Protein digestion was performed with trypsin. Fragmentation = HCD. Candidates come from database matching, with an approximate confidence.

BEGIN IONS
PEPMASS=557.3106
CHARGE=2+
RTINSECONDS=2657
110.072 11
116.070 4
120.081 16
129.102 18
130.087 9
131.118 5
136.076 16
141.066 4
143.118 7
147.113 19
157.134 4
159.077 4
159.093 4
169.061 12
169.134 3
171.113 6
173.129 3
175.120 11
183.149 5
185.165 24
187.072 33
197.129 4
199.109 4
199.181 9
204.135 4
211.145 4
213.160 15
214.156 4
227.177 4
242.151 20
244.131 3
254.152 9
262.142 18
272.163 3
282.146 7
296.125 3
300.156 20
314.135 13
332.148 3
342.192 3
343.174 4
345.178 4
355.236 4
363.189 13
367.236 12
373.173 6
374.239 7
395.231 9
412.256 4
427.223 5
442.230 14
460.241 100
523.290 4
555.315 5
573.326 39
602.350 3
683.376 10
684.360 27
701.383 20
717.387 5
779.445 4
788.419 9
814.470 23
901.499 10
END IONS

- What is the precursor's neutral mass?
  The neutral mass is 1112.607 Da, from (m/z − 1.00728) × 2.

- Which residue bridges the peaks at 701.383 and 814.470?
  A residue mass of 113.084, that of leucine or isoleucine (L/I), matches the observed gap of 113.087.

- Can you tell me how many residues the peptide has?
  10 amino acid residues.

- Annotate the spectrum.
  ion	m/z
y1 +K	147.113
y2 +D	262.142
y3 +T	363.189
y4 +P	460.241
y5 +L	573.326
y6 +Q	701.383
y7 +L	814.470
b2 +EG	187.072
b3 +L	300.156
y1-H2O	129.102
y1-NH3	130.087
y2-H2O	244.131
y3-H2O	345.178
y4-H2O	442.230
y5-H2O	555.315
y6-H2O	683.376
y6-NH3	684.360
y6-H2O++	342.192
b2-H2O	169.061
b3-H2O	282.146
b4-H2O	395.231
b5-H2O	523.290
a2	159.077
a3	272.163
GL-CO internal	143.118
GL internal	171.113
LP-CO internal	183.149
PT internal	199.109
LL-CO internal	199.181
LP internal	211.145
LQ-CO internal	214.156
LL internal	227.177
LQ internal	242.151
PTD-H2O internal	296.125
PTD internal	314.135
LLQ internal	355.236
GLLQ internal	412.256
LPTD internal	427.223

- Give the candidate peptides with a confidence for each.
  #1 EGLLQLPTDK: 0.99